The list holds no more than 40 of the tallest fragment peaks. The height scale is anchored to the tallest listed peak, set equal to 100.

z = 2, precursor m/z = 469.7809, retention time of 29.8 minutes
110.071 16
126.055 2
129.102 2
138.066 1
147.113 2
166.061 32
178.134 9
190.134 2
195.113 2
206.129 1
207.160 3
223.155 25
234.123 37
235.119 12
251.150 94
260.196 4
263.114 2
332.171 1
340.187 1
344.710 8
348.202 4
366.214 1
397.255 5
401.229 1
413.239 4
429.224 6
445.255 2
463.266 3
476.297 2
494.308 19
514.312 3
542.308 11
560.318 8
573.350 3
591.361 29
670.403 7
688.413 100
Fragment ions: 147.11 y1+, 260.20 y2+, 397.26 y3+, 494.31 y4+, 591.36 y5+, 688.41 y6+, 344.71 y6++, 413.24 y7++, 251.15 b2+, 348.20 b3+, 445.26 b4+, 542.31 b5+, 340.19 b6++, 129.10 y1-H2O+, 476.30 y4-H2O+, 223.16 a2+, 514.31 a5+, 195.11 int(PP), 235.12 int(HP), 332.17 int(HPP), 429.22 int(HPPP), 110.07 imm H
Suggested sequence: LHPPPHLK
Chance of being right: 99%
Modifications: none; Chemical formula: C45H71N13O9; Calculated mass: 937.5498 Da; Explained intensity: 76%; Backbone bonds with an ion: 7 of 7; Observed mass: 937.547 Da

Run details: Derived from Homo sapiens. How were the ions fragmented? By HCD.